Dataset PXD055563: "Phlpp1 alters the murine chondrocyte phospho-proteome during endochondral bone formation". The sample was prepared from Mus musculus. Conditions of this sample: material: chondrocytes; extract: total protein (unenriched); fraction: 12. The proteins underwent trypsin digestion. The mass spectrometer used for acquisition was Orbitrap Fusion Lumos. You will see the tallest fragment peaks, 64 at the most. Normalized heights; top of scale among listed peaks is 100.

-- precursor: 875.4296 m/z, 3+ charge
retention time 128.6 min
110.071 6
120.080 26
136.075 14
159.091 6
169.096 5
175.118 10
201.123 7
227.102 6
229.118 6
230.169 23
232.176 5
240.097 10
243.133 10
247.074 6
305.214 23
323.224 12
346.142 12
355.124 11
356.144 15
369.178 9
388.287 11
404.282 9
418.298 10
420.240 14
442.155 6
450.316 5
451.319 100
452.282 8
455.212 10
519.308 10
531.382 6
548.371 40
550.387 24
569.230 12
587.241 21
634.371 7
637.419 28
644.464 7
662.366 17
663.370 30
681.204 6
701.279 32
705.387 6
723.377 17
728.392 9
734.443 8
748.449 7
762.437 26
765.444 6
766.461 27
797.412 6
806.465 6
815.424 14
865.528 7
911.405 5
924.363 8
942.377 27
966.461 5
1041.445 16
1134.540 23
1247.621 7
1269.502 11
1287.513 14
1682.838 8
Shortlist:
#1 QQDSQPEEVMDVLEMVESVK(tmtpro) (high, 90%)
Elemental formula: C104[13C]7H183N25[15N]2O41S2
Precursor error: -0.5 ppm
Intensity explained: 47%
Backbone bonds with an ion: 9 of 19
Source protein: Pinin (Pnn, O35691)
Precursor neutral mass: 2623.267 Da
Stretches of unproven order: Q1-Q5, P6-E8, M10-D11, V12-M15
Fragment assignments: b2-NH3 = 240.10; tag ion = 305.21; int(VMD) = 346.14; b3-NH3 = 355.12; int(PEE) = 356.14; b4-NH3 = 442.16; y1 = 451.32; int(PEEV) = 455.21; y2 = 550.39; b5-H2O = 569.23; b5 = 587.24; y3 = 637.42; int(PEEVMD) = 701.28; y4-H2O = 748.45; y4 = 766.46; y5 = 865.53; b8-H2O = 924.36; b8 = 942.38; b9 = 1041.45; b11-H2O = 1269.50; b11 = 1287.51